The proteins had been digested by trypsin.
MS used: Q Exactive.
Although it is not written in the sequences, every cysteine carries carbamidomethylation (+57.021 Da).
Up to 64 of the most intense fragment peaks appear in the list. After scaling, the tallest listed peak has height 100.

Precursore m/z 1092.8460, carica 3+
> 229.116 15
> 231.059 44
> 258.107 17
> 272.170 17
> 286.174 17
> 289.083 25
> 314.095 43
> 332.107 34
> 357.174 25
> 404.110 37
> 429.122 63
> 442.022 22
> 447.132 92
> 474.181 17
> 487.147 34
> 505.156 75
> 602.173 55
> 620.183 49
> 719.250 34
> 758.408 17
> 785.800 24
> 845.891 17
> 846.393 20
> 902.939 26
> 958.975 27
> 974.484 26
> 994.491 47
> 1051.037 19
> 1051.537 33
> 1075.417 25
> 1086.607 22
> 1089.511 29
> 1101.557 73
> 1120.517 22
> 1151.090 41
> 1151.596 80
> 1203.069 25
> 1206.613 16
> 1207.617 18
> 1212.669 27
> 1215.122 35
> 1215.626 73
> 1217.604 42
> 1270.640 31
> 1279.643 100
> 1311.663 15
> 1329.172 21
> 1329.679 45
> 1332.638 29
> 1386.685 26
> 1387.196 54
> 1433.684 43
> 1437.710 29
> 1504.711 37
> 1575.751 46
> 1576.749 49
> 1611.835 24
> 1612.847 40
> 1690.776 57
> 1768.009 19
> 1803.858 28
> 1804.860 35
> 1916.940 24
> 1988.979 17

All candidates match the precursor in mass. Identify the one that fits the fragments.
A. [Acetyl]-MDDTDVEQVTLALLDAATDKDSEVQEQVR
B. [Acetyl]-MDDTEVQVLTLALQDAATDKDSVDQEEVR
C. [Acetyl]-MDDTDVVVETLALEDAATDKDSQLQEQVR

It is A, [Acetyl]-MDDTDVEQVTLALLDAATDKDSEVQEQVR. How many b and y ions match? 27 for A, 4 for B and 8 for C.

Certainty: probable
Matched peaks:
* 1279.643 = y23^2
* 447.132 = DDTD internal
* 1151.596 = y21^2 M+1
* 505.156 = b4
* 1101.557 = y20^2
* 1215.626 = y22^2 M+1
* 1690.776 = y15
* 602.173 = b5-H2O
* 1387.196 = y25^2 M+1
* 620.183 = b5
* 1576.749 = y14 M+1
* 994.491 = y18^2
* 1575.751 = y14
* 1329.679 = y24^2 M+1
* 231.059 = DD internal
* 314.095 = DDT-H2O internal
* 1433.684 = y12
* 1217.604 = y10
* 1151.090 = y21^2
* 404.110 = b3
* 1504.711 = y13
* 1215.122 = y22^2
* 1804.860 = y16 M+1
* 332.107 = DDT internal
* 487.147 = b4-H2O
* 719.250 = b6
* 1051.537 = y19^2 M+1
* 1270.640 = y23-H2O^2
* 1332.638 = y11
* 1089.511 = y9
* 1803.858 = y16
* 958.975 = y17^2
* 974.484 = y8
* 1386.685 = y25^2
* 289.083 = b2
* 1075.417 = b9
* 357.174 = VEQ internal
* 1916.940 = y17
* 1329.172 = y24^2
* 846.393 = y15^2 M+1
* 1051.037 = y19^2
* 845.891 = y15^2
* 758.408 = y6
* 258.107 = EQ internal
* 286.174 = TLA internal
* 1206.613 = y22-NH3^2
* 229.116 = VE internal